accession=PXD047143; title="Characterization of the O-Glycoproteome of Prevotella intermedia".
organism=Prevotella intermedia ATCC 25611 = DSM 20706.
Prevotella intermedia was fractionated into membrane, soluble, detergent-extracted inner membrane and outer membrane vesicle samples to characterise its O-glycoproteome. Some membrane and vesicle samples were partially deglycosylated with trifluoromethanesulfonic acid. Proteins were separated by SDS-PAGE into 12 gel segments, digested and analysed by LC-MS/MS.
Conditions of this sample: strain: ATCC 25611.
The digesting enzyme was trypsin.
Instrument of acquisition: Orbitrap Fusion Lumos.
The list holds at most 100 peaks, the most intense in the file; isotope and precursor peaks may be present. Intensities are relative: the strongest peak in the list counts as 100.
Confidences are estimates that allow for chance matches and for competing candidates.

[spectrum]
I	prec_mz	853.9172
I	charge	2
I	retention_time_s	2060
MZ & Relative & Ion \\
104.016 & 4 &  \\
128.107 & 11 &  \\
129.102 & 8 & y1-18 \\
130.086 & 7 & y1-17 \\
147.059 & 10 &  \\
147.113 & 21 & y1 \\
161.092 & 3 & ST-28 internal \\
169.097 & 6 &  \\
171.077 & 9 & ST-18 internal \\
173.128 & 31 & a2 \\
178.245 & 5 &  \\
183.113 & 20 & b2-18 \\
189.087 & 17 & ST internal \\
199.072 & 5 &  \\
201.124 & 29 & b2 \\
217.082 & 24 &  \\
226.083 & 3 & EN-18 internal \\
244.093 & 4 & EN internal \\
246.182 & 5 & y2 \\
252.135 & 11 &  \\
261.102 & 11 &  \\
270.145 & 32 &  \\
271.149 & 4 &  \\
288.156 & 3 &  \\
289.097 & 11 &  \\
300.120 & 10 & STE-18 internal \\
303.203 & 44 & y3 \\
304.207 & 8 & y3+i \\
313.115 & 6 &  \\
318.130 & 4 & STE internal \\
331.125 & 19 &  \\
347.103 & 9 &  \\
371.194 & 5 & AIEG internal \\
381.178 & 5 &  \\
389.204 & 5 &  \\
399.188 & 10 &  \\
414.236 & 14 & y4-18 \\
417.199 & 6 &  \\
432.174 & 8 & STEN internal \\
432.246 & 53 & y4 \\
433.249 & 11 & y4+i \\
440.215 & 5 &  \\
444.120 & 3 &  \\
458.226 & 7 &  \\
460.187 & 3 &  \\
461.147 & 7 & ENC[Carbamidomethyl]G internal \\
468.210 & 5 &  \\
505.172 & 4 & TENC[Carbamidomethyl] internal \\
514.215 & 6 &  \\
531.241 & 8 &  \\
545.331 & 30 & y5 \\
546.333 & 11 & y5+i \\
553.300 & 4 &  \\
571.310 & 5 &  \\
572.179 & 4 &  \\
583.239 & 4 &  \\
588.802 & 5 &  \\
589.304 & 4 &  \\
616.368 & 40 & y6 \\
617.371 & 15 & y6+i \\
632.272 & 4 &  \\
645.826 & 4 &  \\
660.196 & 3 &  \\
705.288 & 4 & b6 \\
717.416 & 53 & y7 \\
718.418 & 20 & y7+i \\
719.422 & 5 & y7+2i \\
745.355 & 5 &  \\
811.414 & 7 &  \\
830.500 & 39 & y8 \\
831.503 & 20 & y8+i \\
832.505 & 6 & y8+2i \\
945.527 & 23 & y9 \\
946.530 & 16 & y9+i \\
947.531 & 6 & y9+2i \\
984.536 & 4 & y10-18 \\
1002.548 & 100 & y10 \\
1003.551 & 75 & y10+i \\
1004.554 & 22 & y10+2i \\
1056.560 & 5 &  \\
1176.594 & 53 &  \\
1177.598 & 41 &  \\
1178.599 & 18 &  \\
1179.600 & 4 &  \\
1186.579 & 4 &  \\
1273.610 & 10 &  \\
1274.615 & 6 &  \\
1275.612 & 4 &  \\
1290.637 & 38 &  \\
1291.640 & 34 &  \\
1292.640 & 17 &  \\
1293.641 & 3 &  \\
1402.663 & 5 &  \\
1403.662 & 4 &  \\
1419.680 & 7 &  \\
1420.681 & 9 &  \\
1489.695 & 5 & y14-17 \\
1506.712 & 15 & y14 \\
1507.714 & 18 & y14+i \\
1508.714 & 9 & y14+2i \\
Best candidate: ISTENC[Carbamidomethyl]GDLTAIEGVK
Probability: 65%
Other contenders: ITSENC[Carbamidomethyl]GDLTAIEGVK [10%]
The order of two neighbouring residues is in doubt.
Measured neutral mass: 1705.820 Da